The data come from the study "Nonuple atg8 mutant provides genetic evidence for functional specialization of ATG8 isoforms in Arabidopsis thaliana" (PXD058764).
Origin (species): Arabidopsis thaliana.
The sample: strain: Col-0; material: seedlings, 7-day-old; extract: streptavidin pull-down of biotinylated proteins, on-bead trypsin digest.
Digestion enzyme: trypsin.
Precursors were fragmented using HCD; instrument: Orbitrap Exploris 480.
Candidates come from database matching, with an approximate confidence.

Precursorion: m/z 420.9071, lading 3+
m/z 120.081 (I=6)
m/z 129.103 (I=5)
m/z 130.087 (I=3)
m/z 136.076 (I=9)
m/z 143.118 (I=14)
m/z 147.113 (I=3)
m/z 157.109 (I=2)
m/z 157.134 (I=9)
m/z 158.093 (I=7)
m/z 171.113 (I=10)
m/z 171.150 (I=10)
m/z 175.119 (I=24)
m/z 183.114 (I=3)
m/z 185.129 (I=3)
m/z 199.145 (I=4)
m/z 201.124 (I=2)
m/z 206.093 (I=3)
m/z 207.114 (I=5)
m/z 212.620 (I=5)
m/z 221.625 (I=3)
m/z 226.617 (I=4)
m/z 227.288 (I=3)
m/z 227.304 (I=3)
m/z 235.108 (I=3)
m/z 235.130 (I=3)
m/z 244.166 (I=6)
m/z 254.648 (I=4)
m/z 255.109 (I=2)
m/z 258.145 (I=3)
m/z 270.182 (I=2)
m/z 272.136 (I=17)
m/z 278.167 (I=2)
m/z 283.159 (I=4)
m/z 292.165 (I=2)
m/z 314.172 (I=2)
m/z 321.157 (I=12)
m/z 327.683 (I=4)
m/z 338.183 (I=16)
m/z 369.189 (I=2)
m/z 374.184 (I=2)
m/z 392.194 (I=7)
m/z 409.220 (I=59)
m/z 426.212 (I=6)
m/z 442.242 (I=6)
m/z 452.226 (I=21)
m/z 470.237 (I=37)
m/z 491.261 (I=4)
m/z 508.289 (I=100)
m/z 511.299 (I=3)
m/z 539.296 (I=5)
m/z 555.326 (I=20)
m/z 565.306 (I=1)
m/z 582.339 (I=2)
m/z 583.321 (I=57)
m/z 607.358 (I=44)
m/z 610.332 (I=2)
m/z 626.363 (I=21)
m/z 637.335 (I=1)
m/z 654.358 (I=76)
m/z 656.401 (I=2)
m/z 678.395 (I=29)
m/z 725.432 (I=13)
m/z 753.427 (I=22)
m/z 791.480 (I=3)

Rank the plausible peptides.
* RDPTLAVVAYR: confident, 99%

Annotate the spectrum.
* 508.289 = y4
* 654.358 = b6
* 409.220 = y3
* 583.321 = b5
* 607.358 = y5
* 470.237 = b4
* 678.395 = y6
* 175.119 = y1
* 753.427 = b7
* 452.226 = b4-H2O
* 626.363 = a6
* 555.326 = a5
* 272.136 = b2
* 338.183 = y2
* 143.118 = internal AV-CO
* 725.432 = a7
* 321.157 = y2-NH3
* 171.113 = internal AV
* 171.150 = internal VV-CO
* 157.134 = internal LA-CO
* 136.076 = immonium Y
* 158.093 = y1-NH3
* 392.194 = y3-NH3
* 442.242 = a4
* 207.114 = internal AY-CO
* 199.145 = internal VV
* 283.159 = b5-H2O²⁺
* 226.617 = b4-H2O²⁺
* 254.648 = y4²⁺
* 491.261 = y4-NH3
* 327.683 = b6²⁺
* 185.129 = internal LA
* 791.480 = y7
* 235.108 = internal AY
* 270.182 = internal AVV
* 369.189 = b3
* 292.165 = b5²⁺
* 255.109 = b2-NH3
* 157.109 = y1-H2O
* 637.335 = b6-NH3
* 565.306 = b5-H2O

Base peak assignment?
m/z 508.289 represents y4, namely the last 4 residues (VAYR), charge 1+.